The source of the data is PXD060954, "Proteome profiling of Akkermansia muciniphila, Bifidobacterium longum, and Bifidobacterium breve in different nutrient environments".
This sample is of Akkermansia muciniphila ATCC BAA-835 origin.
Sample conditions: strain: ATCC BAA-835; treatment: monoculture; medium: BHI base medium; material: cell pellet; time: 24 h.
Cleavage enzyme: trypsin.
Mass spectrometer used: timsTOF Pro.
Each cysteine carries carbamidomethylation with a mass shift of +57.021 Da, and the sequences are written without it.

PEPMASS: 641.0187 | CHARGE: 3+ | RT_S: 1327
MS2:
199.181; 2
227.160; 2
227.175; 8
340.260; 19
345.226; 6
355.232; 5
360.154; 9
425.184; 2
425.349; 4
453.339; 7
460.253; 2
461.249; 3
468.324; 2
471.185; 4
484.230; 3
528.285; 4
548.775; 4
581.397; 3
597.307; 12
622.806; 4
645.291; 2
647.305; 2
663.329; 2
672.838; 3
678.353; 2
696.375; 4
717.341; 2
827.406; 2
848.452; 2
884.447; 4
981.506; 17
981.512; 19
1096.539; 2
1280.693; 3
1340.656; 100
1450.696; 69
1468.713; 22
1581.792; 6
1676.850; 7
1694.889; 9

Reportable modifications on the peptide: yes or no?
No modifications to list.

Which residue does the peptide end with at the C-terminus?
R (arginine).

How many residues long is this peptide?
Peptide length = 17 residues.

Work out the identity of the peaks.
345.226: y3, 460.253: y4, 597.307: y5, 696.375: y6, 884.447: y8, 981.512: y9, 1096.539: y10, 548.775: y10²⁺, 1340.656: y12, 1468.713: y13, 1581.792: y14, 1694.889: y15, 227.175: b2, 340.260: b3, 453.339: b4, 581.397: b5, 1450.696: y13-H2O, 1676.850: y15-H2O, 199.181: a2, 425.349: a4, 355.232: internal LIQ, 360.154: internal PFD, 645.291: internal PFDPST

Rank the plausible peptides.
LILIQPFDPSTVHDIGR
Estimated confidence: 0.99

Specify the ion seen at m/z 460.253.
At m/z 460.253 the ion is y4, which denotes the last 4 residues (DIGR), charge 1+.

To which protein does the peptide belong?
Ribosome-recycling factor (frr, B2UKL9), residues 67 to 83.